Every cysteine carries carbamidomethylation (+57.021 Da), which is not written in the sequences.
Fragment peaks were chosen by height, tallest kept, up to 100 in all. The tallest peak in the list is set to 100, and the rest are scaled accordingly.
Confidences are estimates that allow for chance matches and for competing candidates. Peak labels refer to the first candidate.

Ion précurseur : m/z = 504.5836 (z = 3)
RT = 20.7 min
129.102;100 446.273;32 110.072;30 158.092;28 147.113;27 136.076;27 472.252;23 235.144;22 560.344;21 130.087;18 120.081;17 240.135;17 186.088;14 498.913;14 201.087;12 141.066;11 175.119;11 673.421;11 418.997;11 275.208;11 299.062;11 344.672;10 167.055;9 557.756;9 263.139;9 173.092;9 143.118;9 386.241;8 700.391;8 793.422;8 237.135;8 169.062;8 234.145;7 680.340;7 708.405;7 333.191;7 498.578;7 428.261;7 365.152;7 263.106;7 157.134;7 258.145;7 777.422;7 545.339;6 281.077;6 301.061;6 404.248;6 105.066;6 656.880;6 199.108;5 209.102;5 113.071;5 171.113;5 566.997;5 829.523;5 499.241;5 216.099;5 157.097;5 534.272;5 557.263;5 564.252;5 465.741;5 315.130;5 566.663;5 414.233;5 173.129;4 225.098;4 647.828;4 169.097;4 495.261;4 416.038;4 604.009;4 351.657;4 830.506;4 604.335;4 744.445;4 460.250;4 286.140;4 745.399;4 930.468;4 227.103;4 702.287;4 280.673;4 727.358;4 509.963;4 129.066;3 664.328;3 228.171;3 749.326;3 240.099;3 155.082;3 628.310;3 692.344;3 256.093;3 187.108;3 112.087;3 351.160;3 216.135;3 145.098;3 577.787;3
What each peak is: y1 +K (147.113); y2 +S (234.145); y4 +NF (495.261); y6 +GQ (680.340); y7 +L (793.422); y8 +H (930.468); y8(2+) (465.741); y9(2+) +H (534.272); y10(2+) +S (577.787); y11(2+) +T (628.310); y13(2+) +GA (692.344); b2 +QG (186.088); y1-H2O (129.102); y1-NH3 (130.087); y2-H2O (216.135); b2-NH3 (169.062); b3-NH3 (240.099); b6-H2O (564.252); b7-NH3 (702.287); b7-H2O(2+) (351.160); b7-NH3(2+) (351.657); b11-H2O(2+) (557.263); b11-NH3(2+) (557.756); a2 (158.092); p-H2O(3+) (498.578); p-NH3(3+) (498.913); imm. H (110.072); imm. F (120.081)
Best candidate: QGATSHHLGQNFSK
Confidence: 0.99
Modifications: none
Theoretical neutral mass: 1510.7277 Da
Backbone bonds with an ion: 11 of 13
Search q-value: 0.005
Protein: Bifunctional glutamate/proline--tRNA ligase (Eprs1, Q8CGC7)
Position in protein: 1237-1250
Specificity: one end was not made by the enzyme
Residues the ladder does not order: G9-Q10, N11-F12

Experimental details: The sample originates from Mus musculus. Streptavidin bead pull-down of biotinylated proteins from TurboID-MFN2 expressing cells; LC-MS/MS on Q Exactive. Recorded for this sample: strain: B16F10; material: cells; genotype: stable expression of TurboID-MFN2; extract: streptavidin pull-down of biotinylated proteins. Digestion was done with trypsin. Instrument and fragmentation method: Q Exactive, HCD.